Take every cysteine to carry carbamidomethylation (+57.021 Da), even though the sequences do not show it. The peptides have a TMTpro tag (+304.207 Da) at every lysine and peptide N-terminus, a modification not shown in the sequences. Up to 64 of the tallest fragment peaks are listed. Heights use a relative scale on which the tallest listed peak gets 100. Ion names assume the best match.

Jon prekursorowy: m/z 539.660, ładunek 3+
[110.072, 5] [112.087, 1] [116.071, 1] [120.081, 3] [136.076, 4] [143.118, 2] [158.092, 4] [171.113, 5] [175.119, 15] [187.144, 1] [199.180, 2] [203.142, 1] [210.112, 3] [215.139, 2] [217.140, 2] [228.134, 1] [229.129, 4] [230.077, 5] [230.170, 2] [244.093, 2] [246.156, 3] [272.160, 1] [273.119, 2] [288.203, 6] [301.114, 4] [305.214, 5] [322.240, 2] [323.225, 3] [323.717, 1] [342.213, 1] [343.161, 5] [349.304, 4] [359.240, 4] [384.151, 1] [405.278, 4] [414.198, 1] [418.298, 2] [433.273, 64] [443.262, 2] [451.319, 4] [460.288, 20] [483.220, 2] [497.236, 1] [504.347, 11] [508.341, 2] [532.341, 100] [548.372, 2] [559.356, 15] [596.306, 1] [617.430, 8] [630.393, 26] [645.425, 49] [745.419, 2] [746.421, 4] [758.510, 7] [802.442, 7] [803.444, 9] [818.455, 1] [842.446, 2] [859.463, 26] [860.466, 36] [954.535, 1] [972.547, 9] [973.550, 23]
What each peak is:
* 532.341 = b2
* 433.273 = b1
* 645.425 = b3
* 859.463 = y9
* 630.393 = y6
* 460.288 = y4
* 559.356 = y5
* 175.119 = y1
* 504.347 = a2
* 972.547 = y10
* 617.430 = a3
* 802.442 = y8
* 758.510 = b4
* 230.077 = int. GGD
* 171.113 = int. LG
* 343.161 = int. LGGD
* 305.214 = cleaved tag
* 229.129 = y2-NH3
* 359.240 = y3
* 158.092 = y1-NH3
* 301.114 = int. GGDA
* 405.278 = a1
* 246.156 = y2
* 745.419 = y7
* 143.118 = int. LG-CO
* 215.139 = int. TI
* 443.262 = y4-NH3
* 244.093 = int. GDA
* 342.213 = y3-NH3
* 187.144 = int. TI-CO
* 228.134 = int. LGG
* 112.087 = Imm-R-NH3
* 954.535 = y10-H2O
* 272.160 = int. AVT
Suggested sequence: QVILGGDAVTIAR (prob. 99%)
Elemental formula: C65[13C]7H126N18[15N]2O21
Cleavages seen: 12 of 12
Taxon: Python bivittatus

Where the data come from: Material from Python bivittatus was analysed. Sample details: material: heart ventricle tissue; mixed: pooled feeding timepoints (TMT multiplex). Digest: trypsin. The peptides were measured on Q Exactive HF-X. The software merged each recognised isotope cluster into one peak at charge 1.